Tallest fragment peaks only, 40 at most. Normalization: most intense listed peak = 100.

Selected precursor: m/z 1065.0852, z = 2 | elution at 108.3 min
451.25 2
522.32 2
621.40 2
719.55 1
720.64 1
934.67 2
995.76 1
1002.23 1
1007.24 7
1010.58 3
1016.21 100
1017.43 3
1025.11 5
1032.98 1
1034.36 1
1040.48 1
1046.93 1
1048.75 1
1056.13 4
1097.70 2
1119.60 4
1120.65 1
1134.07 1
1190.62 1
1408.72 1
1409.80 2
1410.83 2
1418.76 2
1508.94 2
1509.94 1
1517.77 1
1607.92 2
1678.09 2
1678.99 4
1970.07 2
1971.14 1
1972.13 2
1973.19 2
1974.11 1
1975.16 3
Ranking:
* [TMTpro]-VAHVEVAPFYTC[Carbamidomethyl]K[TMTpro] [strong, 90%]
Cleavages seen: 2 of 12 | Source protein: Solute carrier family 53 member 1 (XPR1, Q9UBH6) | Residues: 177-189 | Protein's organism: Homo sapiens
Ions assigned: 1119.60 -> y6 | 1678.99 -> b12 | 1056.13 -> precursor-H2O++ | 1010.58 -> b7 | 451.25 -> y1 | 1120.65 -> y6 iso1

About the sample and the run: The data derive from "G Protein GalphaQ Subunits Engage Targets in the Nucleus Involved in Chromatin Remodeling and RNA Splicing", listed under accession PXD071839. The origin of the sample is Homo sapiens. Conditions of this sample: strain: HEK293A; material: cells; extract: streptavidin pulldown of biotinylated proteins; multiplexed conditions: Galphaq(Q209L)-TurboID, Galphaq(wild type)-TurboID, TurboID-CaaX control. Enzyme used for proteolysis: trypsin. Instrument = Orbitrap Fusion; fragmentation = CID. MS2 resolution: low (0.5 m/z tolerance).